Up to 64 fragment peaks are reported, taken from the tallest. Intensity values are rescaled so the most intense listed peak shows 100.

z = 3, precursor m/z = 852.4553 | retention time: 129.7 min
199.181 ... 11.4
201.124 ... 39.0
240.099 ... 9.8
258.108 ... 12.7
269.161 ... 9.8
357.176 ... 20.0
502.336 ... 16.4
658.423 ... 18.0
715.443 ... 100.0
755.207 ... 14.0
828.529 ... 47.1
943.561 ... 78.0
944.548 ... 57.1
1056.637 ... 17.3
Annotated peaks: b2 at 201.12; int. EQ-H2O at 240.10; int. EQ at 258.11; b4-H2O at 357.18; y4 at 502.34; y6 at 658.42; y7 at 715.44; y8 at 828.53; y9 at 943.56; y10 at 1056.64
Sequence: TVSSPGVTVEDAVEQIDIGGVTLLR (confidence 0.90)
Modifications: none
Molecular formula: C110H187N29O40
Share of listed intensity explained: 80%
Backbone bonds with an ion: 7 of 24
Protein match: Bifunctional purine biosynthesis protein ATIC (atic, B3DKL0)
Protein positions: 108-132
Protein's organism: Danio rerio

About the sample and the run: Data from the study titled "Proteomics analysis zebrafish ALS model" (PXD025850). The biological material was derived from Danio rerio. Digestion: trypsin. Instrument = Q Exactive.